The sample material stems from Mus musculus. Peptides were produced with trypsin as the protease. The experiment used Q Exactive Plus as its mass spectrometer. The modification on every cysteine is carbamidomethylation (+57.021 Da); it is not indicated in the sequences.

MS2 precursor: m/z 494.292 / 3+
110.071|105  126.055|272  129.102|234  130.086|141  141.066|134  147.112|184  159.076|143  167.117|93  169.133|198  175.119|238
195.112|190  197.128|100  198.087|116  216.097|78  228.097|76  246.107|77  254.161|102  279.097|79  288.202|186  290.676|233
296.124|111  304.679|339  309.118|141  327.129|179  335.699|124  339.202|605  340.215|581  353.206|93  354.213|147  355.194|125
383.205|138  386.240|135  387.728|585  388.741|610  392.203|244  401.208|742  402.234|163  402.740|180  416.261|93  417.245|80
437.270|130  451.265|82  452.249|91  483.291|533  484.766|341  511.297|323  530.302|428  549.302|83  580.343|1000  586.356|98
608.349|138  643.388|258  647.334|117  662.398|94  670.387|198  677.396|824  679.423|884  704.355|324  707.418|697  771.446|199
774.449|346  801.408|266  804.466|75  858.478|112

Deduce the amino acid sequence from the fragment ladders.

The uncharged mass of the precursor at m/z 494.292 (3+) is 1479.854 Da.

y ions in order from the C-terminus, measured from water plus a proton (19.018):
y1 147.112: +128.094 = K
y 386.240: +239.128 = an unread stretch
y 483.291: +97.051 = P
y 580.343: +97.052 = P
y 677.396: +97.053 = P
y 774.449: +97.053 = P
Gap between the last y ion and the whole peptide (MH+): 706.41 = an unread stretch

The b ions, taken from the N-terminus, build up from a proton (1.007):
b2 254.161: +253.154 = a gap that may be P + R (this step gives no order)
b3 383.205: +129.044 = E
b4 511.297: +128.092 = K
b5 608.349: +97.052 = P
b6 707.418: +99.069 = V
b7 804.466: +97.048 = P

These singly charged ions give only part of the sequence: {253.154}EKPVPPPP{239.128}K.

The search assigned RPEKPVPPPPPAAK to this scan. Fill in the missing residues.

253.154 = RP (calculated 253.154)
239.128 = PAA (calculated 239.127)
Peptide mass: 1479.856 Da (calculated).

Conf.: 99%
Peak labels: y1 +K 147.112, y4 +PAA 386.240, y5 +P 483.291, y6 +P 580.343, y6++ 290.676, y7 +P 677.396, y7++ 339.202, y8 +P 774.449, y8++ 387.728, b2 +RP 254.161, b3 +E 383.205, b4 +K 511.297, b5 +P 608.349, b5++ 304.679, b6 +V 707.418, b6++ 354.213, b7 +P 804.466, b7++ 402.740, b8++ +P 451.265, y1-H2O 129.102, y1-NH3 130.086, a6 679.423, int PP-CO 167.117, int PV-CO 169.133, int PP 195.112, int PV 197.128, int PEK 355.194, int PEKP 452.249